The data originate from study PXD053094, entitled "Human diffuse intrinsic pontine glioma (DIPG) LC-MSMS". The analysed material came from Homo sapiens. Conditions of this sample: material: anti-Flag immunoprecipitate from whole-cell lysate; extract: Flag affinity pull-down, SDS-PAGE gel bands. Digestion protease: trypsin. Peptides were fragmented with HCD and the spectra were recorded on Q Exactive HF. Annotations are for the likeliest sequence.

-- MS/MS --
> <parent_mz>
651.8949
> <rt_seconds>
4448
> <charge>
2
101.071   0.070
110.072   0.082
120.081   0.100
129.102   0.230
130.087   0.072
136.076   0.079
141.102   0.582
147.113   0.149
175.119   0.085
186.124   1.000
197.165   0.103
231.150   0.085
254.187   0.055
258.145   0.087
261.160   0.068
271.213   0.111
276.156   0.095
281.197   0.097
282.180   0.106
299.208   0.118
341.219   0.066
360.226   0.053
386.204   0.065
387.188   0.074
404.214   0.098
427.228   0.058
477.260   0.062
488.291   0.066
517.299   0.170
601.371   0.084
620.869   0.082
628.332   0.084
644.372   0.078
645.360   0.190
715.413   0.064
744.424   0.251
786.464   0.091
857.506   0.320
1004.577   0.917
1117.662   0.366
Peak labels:
147.113 y1
276.156 y2
404.214 y3
517.299 y4
645.360 y5
744.424 y6
857.506 y7
1004.577 y8
1117.662 y9
186.124 b1
299.208 b2
129.102 y1-H2O
130.087 y1-NH3
258.145 y2-H2O
386.204 y3-H2O
387.188 y3-NH3
628.332 y5-NH3
281.197 b2-H2O
282.180 b2-NH3
271.213 a2
261.160 int LF
341.219 int LVQ
360.226 int FLV
488.291 int FLVQ
101.071 imm Q
120.081 imm F
Leading candidate: [+57.0215]-KLFLVQLQEK
ID confidence: highly likely, 90%
Other possibilities: -
PTMs: carbamidomethylation on the N-terminus; Calculated mass: 1301.7707 Da; Precursor error: +3.5 ppm; Intensity explained: 76%; Bonds covered: 9 of 9; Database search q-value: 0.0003; Protein match: Cleavage and polyadenylation specificity factor subunit 5 (NUDT21, O43809); Species: Homo sapiens; Measured neutral mass: 1301.775 Da; Residues the ladder does not order: none